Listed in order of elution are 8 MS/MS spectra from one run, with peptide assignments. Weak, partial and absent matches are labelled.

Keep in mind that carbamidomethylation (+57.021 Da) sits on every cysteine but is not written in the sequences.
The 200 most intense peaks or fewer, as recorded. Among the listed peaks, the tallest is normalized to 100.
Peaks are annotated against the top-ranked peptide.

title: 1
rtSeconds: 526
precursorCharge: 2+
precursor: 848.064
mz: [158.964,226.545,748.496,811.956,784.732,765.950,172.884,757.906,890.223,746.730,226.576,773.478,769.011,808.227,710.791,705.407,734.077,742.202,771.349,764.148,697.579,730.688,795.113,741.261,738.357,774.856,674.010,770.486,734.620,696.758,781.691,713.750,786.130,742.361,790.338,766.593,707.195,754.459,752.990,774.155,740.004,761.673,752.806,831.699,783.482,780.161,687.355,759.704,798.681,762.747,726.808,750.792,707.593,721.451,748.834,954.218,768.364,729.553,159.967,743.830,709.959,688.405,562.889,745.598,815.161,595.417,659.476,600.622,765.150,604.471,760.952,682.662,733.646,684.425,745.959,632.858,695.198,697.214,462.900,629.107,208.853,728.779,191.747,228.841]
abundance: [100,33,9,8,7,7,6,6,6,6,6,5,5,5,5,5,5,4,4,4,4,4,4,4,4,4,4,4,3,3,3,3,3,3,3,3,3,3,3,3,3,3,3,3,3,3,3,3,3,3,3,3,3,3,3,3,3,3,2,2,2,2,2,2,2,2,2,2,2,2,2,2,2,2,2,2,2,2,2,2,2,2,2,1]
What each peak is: no assignments
Shortlist: not identified

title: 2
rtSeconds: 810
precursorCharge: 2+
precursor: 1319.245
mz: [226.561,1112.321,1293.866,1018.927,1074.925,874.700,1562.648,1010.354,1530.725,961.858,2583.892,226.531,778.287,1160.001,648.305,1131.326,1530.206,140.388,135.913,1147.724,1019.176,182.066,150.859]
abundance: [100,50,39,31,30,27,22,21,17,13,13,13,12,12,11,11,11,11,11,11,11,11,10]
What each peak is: no assignments
Shortlist: unidentified

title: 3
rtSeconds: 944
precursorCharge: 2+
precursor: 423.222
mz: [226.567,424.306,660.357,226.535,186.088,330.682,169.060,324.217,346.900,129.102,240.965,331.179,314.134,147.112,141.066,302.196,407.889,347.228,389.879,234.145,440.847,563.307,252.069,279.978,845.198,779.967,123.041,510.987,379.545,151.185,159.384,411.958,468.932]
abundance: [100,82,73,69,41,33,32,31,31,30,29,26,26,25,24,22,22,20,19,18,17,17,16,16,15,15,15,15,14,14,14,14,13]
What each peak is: 129.10 is y1-H2O, 147.11 is y1, 169.06 is b2-NH3, 186.09 is b2, 234.15 is y2, 314.13 is int(PTD), 330.68 is y6²⁺, 347.23 is y3, 563.31 is y5, 660.36 is y6
Shortlist:
1) ANPTDISK [good, 85%]
2) something else [speculative, 15%]
Molecular formula: C35H60N10O14; Theoretical neutral mass: 844.4290 Da; Cleavages seen: 5 of 7

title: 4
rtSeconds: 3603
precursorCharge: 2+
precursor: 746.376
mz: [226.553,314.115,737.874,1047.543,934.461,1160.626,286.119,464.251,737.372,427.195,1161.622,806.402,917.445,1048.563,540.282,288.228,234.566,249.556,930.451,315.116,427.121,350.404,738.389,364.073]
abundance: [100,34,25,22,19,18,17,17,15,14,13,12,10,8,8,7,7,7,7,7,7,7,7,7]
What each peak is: no assignments
Shortlist: unidentified

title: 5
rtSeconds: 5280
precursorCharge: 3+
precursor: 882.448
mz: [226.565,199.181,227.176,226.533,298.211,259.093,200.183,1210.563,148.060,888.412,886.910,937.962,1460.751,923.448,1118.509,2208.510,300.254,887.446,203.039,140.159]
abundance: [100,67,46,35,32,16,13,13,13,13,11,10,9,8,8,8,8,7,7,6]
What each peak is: 148.06 is y1, 199.18 is a2, 200.18 is a2 iso1, 227.18 is b2, 259.09 is y2-H2O, 298.21 is b3, 1460.75 is y13
Shortlist:
1) LIALSYCNIHGLWEGTKDVVVEE [tentative, 60%]
2) something else [tentative, 40%]

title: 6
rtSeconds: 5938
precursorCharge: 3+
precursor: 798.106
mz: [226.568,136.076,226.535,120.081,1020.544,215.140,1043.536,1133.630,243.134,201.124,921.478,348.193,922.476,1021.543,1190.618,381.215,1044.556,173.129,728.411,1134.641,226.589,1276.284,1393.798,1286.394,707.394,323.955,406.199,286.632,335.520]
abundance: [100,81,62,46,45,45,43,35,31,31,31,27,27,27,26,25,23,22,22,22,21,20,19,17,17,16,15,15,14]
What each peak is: no assignments
Shortlist: no reliable match

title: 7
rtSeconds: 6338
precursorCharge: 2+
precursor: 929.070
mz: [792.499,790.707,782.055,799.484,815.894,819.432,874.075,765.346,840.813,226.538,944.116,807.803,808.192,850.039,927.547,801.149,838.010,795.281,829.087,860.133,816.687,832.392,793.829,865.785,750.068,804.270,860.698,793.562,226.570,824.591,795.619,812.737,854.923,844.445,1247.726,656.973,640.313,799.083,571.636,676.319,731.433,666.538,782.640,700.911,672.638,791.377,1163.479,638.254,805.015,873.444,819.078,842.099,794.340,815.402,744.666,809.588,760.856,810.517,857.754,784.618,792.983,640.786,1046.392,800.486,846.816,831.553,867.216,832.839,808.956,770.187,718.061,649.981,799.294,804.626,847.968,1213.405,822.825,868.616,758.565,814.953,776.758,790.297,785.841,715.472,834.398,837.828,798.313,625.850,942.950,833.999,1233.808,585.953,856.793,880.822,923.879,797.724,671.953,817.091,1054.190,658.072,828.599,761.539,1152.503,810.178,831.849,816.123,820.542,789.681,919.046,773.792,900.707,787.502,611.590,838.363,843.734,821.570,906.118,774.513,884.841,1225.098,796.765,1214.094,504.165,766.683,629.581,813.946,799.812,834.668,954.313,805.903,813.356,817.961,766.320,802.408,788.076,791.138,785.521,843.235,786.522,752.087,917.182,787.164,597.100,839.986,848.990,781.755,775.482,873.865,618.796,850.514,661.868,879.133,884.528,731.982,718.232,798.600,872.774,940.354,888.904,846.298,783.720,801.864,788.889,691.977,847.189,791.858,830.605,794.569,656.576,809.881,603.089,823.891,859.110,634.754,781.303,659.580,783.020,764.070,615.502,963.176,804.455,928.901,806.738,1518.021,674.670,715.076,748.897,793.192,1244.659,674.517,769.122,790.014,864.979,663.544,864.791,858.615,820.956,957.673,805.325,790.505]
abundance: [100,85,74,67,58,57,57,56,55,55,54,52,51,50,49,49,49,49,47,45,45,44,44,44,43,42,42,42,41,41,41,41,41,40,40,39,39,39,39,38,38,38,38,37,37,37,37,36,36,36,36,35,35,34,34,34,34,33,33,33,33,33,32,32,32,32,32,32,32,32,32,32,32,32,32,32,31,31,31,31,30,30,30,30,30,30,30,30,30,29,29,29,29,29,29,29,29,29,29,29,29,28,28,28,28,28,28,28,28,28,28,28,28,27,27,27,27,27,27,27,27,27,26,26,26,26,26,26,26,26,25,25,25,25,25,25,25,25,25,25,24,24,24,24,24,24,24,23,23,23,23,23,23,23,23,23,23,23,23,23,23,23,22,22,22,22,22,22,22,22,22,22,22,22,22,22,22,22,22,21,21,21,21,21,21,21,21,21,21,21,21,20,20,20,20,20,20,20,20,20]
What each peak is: no assignments
Shortlist: unidentified

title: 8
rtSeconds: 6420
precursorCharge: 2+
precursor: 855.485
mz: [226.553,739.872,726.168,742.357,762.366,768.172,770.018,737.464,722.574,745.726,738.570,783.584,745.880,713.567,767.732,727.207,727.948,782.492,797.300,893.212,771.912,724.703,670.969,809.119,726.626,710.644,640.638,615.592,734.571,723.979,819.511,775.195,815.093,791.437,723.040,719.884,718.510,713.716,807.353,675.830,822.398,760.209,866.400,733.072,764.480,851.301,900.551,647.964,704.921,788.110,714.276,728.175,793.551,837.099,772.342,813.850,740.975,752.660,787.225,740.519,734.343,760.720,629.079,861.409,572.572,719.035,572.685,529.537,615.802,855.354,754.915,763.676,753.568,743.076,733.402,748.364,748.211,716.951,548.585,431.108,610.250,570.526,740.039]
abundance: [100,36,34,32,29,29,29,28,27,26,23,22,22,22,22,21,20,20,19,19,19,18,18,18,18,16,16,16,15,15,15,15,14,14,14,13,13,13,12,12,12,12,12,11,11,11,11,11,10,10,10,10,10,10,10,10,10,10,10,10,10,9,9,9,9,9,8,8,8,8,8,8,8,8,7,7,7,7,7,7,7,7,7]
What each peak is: no assignments
Shortlist: none found

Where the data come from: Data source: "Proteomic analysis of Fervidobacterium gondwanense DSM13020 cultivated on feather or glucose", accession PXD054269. Material from Fervidobacterium gondwanense DSM 13020 was analysed. The peptides result from digestion with trypsin. The instrument was Orbitrap Exploris 480.